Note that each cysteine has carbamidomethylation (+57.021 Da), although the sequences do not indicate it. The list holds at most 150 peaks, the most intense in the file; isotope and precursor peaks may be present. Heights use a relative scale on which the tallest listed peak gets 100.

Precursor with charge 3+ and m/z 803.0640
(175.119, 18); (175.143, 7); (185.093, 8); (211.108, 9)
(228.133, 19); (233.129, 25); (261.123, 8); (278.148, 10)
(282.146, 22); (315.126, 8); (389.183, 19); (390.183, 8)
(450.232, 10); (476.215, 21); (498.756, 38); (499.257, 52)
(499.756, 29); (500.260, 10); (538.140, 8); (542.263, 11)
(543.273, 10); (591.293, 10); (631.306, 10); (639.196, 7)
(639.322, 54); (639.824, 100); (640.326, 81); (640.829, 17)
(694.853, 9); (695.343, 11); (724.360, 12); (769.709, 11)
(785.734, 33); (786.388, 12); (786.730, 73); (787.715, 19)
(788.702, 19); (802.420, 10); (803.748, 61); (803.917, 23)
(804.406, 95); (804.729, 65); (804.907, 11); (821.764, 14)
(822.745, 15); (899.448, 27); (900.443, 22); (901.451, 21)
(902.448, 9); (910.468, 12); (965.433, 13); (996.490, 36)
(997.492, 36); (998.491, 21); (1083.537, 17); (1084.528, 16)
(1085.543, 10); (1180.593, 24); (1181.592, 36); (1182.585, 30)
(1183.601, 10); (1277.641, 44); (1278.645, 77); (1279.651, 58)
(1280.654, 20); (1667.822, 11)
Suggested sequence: VQGQELSPYQPPSPPAQSGFHR (prob. 90%)
PTMs: none; Error: -0.6 ppm; Backbone bonds with an ion: 8 of 21; Precursor neutral mass: 2406.170 Da; Residues the ladder does not order: V1-Q2, G3-E5, L6-Q10, P15-H21
What each peak is:
y1: 175.12
b2-NH3: 211.11
b2: 228.13
internal PPS: 282.15
internal PYQ: 389.18
internal PYQ isotope: 390.18
y8++: 450.23
internal SPYQ: 476.22
y9++: 498.76
b5: 542.26
y12++: 639.32
y13-NH3++: 694.85
b7-H2O: 724.36
y8: 899.45
y9: 996.49
y9 isotope: 997.49
y9 2nd isotope: 998.49
y10: 1083.54
y11: 1180.59
y12: 1277.64

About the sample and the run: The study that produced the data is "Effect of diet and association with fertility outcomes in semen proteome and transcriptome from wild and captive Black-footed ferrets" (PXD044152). Sample organism: Mustela nigripes. Sample conditions: material: semen (pooled by diet group); method: C18 nanoLC 60 min, Orbitrap Exploris 480, data-dependent acquisition. Peptides were produced with trypsin as the protease.